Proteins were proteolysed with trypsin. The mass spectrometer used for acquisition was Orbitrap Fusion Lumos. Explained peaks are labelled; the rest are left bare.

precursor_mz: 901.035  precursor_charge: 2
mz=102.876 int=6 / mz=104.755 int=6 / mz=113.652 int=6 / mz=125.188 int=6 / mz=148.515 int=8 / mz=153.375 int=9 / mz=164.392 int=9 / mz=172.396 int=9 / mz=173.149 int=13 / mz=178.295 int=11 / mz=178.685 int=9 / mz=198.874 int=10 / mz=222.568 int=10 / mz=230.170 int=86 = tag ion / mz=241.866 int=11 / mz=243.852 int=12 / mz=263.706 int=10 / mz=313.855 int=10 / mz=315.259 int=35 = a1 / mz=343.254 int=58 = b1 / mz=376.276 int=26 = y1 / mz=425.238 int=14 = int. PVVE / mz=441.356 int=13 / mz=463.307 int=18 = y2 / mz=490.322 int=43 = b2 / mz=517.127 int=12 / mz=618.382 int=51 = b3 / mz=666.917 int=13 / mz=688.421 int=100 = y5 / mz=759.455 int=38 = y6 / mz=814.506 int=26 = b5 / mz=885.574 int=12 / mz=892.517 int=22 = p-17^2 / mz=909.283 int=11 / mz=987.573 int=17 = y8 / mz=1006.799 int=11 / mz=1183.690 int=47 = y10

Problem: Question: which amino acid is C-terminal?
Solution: The residue is lysine (K).

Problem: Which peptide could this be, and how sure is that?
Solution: (+229.16)-IFQPVVEAPGASK(+229.16) [99%]

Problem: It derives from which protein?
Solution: Death-inducer obliterator 1 (DIDO1, A0A8C0TNQ5), residues 398 to 410 (not unique: other genes encoding it, 1).